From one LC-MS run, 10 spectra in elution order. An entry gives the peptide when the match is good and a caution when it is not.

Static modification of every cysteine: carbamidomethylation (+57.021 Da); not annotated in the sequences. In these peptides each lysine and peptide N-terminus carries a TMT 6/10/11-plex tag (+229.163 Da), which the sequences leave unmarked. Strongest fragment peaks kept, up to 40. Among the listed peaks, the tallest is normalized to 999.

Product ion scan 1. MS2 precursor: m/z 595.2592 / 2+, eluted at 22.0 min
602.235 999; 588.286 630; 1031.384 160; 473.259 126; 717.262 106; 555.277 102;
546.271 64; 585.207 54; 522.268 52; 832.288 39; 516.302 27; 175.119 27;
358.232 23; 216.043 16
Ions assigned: 175.119 [y1], 216.043 [immonium Y(ph)], 358.232 [b1], 473.259 [b2], 546.271 [precursor-98^2], 585.207 [y4-17], 588.286 [b3], 602.235 [y4], 717.262 [y5], 832.288 [y6]
Putative peptide: QDDPSY[+79.9663]R (98%)
Intensity explained: 86%
Bonds covered: 4 of 6
Source protein: Catenin beta-1 (CTNNB1, P35222)
Protein positions: 711-717

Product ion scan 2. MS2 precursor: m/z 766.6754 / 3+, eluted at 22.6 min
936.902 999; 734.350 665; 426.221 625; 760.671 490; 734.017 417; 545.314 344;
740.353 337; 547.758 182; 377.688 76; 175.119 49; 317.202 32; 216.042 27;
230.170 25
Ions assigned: 175.119 [y1], 216.042 [immonium Y(ph)], 230.170 [tag ion], 317.202 [b1], 377.688 [y6^2], 426.221 [y3], 545.314 [b3], 547.758 [y9^2], 734.017 [precursor-98^3], 734.350 [precursor-98^3 M+1], 760.671 [precursor-18^3], 936.902 [b14^2]
Putative peptide: SLDNNY[+79.9663]STPNERGDHNR (85%)
Intensity explained: 92%
Bonds covered: 6 of 16
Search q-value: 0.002
Source protein: Catenin delta-1 (CTNND1, O60716)
Protein positions: 899-915

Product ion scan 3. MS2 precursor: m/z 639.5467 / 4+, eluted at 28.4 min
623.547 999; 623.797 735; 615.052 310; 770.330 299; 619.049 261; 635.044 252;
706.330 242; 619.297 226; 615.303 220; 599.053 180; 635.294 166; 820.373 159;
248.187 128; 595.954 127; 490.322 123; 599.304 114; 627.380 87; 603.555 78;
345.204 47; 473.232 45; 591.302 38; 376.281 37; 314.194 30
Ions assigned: 314.194 [y3^2], 345.204 [b1], 376.281 [y1], 490.322 [y2], 591.302 [b3-64], 595.954 [y9^3], 615.052 [precursor-98^4], 615.303 [precursor-98^4 M+1], 623.547 [precursor-64^4], 623.797 [precursor-64^4 M+1], 627.380 [y3], 635.044 [precursor-18^4], 635.294 [precursor-17^4], 706.330 [b4-64], 770.330 [b4]
Putative peptide: DM[+15.9949]YDKEY[+79.9663]Y[+79.9663]SVHNK (60%); DM[+15.9949]YDKEYY[+79.9663]S[+79.9663]VHNK (10%); DM[+15.9949]YDKEY[+79.9663]YS[+79.9663]VHNK (10%)
The peaks do not settle the modification site.

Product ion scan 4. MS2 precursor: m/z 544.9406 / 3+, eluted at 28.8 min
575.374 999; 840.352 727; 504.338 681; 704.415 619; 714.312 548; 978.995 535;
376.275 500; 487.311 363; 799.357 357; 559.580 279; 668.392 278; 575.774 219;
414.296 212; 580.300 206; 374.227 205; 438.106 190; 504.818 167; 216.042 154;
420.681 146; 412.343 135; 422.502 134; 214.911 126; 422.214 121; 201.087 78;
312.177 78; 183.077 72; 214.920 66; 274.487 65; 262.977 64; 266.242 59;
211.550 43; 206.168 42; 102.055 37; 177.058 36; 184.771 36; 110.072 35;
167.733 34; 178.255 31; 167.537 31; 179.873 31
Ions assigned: 102.055 [immonium E], 183.077 [internal-AE-18], 201.087 [internal-AE], 216.042 [immonium Y(ph)], 374.227 [b2], 376.275 [y1], 487.311 [y2-17], 504.338 [y2], 575.374 [y3], 704.415 [y4], 714.312 [b4], 840.352 [b6-18]
Putative peptide: GSPY[+79.9663]GSAEAQK (99%)
Intensity explained: 57%
Bonds covered: 6 of 10
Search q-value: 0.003
Source protein: Discoidin, CUB and LCCL domain-containing protein 1 (DCBLD1, Q8N8Z6)
Protein positions: 487-497

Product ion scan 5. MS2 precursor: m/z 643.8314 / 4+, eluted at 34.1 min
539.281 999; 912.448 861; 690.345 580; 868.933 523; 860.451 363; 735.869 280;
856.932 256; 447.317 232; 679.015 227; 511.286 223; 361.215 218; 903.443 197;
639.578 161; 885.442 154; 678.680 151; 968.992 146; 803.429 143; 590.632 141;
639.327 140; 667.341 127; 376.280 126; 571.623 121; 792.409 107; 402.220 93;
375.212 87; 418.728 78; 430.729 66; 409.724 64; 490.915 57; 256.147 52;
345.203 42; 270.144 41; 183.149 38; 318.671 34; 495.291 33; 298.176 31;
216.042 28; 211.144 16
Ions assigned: 183.149 [internal-PL-28], 211.144 [internal-PL], 216.042 [immonium Y(ph)], 270.144 [b3^2], 298.176 [internal-PLS], 318.671 [b4^2], 345.203 [b1], 375.212 [b5^2], 376.280 [y1], 402.220 [b2], 409.724 [b6-18^2], 418.728 [b6^2], 430.729 [y5^2], 447.317 [y2], 490.915 [b11^3], 511.286 [a3], 539.281 [b3], 571.623 [b13^3], 590.632 [b14^3], 639.327 [precursor-18^4], 639.578 [precursor-17^4], 667.341 [b10^2], 678.680 [y15^3], 679.015 [y15^3 M+1], 690.345 [y3], 735.869 [b11^2], 792.409 [b12^2], 803.429 [y4], 856.932 [b13^2], 860.451 [y5], 868.933 [y12^2], 885.442 [b14^2], 903.443 [y13-18^2], 912.448 [y13^2], 968.992 [y14^2]
Putative peptide: DGHPLSPERDHLEGLY[+79.9663]AK (99%)
Intensity explained: 96%
Bonds covered: 14 of 17
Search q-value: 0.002
Source protein: Partitioning defective 3 homolog B (PARD3B, Q8TEW8)
Protein positions: 985-1002

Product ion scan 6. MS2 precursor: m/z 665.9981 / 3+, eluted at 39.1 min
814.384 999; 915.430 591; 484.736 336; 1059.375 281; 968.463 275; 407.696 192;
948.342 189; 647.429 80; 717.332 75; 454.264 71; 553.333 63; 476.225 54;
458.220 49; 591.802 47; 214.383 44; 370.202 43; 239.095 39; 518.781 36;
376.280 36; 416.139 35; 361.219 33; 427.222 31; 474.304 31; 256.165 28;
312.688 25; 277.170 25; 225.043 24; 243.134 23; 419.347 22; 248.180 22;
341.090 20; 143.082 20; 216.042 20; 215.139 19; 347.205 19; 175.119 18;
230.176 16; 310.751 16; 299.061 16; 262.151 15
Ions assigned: 376.280 [y1], 476.225 [y4-17^2], 484.736 [y4^2], 591.802 [y6^2], 968.463 [y4]
Putative peptide: DLIY[+79.9663]TLYY[+79.9663]WK (50%); DLIY[+79.9663]TLY[+79.9663]YWK (10%)
The peaks do not settle the modification site.

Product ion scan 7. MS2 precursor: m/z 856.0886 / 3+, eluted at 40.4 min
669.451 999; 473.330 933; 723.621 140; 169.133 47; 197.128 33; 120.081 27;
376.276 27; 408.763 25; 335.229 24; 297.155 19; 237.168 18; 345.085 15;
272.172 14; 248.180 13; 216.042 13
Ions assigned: 120.081 [immonium F], 169.133 [internal-VP-28], 197.128 [internal-VP], 216.042 [immonium Y(ph)], 237.168 [y2^2], 335.229 [y4^2], 376.276 [y1], 473.330 [y2], 669.451 [y4]
Putative peptide: FQFETEVPDAY[+79.9663]NM[+15.9949]VPPK (40%); FQFET[+79.9663]EVPDAYNM[+15.9949]VPPK (15%)
The peaks do not settle the modification site.

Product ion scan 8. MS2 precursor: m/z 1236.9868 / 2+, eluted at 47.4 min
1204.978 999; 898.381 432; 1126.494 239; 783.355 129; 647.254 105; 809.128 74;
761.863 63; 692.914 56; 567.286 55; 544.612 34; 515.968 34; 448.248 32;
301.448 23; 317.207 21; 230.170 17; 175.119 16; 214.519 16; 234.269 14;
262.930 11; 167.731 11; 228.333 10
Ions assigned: 175.119 [y1], 230.170 [tag ion], 448.248 [b2], 647.254 [y5], 783.355 [b5], 898.381 [b6], 1126.494 [b8], 1204.978 [precursor-64^2]
Putative peptide: SMGYDDLDYGM[+15.9949]MSDY[+79.9663]GTAR (30%); SMGYDDLDY[+79.9663]GM[+15.9949]MSDYGTAR (30%); SMGYDDLDYGMM[+15.9949]SDY[+79.9663]GTAR (25%)
The peaks do not settle the modification site.
Source protein: Catenin delta-1 (CTNND1, O60716)
Protein positions: 288-306

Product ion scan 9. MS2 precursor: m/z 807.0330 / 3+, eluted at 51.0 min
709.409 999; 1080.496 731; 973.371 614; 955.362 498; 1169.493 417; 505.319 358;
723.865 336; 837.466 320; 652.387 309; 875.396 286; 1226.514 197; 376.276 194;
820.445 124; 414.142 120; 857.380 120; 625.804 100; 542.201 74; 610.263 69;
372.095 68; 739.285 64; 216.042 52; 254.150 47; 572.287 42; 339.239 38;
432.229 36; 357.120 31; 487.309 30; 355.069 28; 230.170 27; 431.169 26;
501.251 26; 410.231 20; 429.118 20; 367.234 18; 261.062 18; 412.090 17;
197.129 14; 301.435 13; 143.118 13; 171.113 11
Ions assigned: 143.118 [internal-GI-28], 171.113 [internal-GI], 197.129 [internal-PV], 216.042 [immonium Y(ph)], 230.170 [tag ion], 254.150 [internal-PVG], 357.120 [internal-IY[+79.9663]], 367.234 [internal-PVGI], 372.095 [internal-Y[+79.9663]Q], 376.276 [y1], 410.231 [y5-18^2], 414.142 [internal-GIY[+79.9663]], 429.118 [internal-Y[+79.9663]QG], 432.229 [b2], 487.309 [y2-18], 501.251 [b3-98], 505.319 [y2], 542.201 [internal-GIY[+79.9663]Q], 572.287 [b4-98], 610.263 [internal-PVGIY[+79.9663]], 625.804 [y8^2], 652.387 [y3], 709.409 [y4], 723.865 [y10^2], 739.285 [b5-18], 820.445 [y5-17], 837.466 [y5], 875.396 [b7-98], 955.362 [b7-18], 973.371 [b7], 1080.496 [y6], 1169.493 [b9], 1226.514 [b10]
Putative peptide: SDS[+79.9663]ASSEPVGIY[+79.9663]QGFEK (90%); SDSAS[+79.9663]SEPVGIY[+79.9663]QGFEK (10%)
The peaks do not settle the modification site.
Intensity explained: 96%
Bonds covered: 10 of 16
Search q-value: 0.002
Source protein: Protein kinase C delta type (PRKCD, Q05655)
Protein positions: 302-318

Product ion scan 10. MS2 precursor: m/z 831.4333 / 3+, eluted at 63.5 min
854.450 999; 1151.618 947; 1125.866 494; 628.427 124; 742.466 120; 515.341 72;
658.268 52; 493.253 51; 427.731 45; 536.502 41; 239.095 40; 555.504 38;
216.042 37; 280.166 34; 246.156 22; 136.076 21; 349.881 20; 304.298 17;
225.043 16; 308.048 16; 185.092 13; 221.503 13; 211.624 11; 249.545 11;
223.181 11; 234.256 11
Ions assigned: 136.076 [immonium Y], 185.092 [internal-PS], 216.042 [immonium Y(ph)], 246.156 [y2], 427.731 [y7^2], 515.341 [b3], 628.427 [b4], 742.466 [b5], 854.450 [y7], 1151.618 [y10]
Putative peptide: TALLNY[+79.9663]ENLPSLPPVWEAR (90%)
Intensity explained: 73%
Bonds covered: 6 of 18
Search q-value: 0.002
Source protein: Fibroblast growth factor receptor substrate 2 (FRS2, Q8WU20)
Protein positions: 344-362

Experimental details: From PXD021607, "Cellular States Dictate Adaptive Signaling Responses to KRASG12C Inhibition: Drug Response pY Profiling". Origin (species): Homo sapiens. Sample conditions: material: KRAS G12C lung cancer cell lines; genotype: KRAS G12C; extract: phosphotyrosine peptide enrichment (anti-pY-1000 and IMAC). Cleavage enzyme: trypsin. Acquisition instrument: Q Exactive.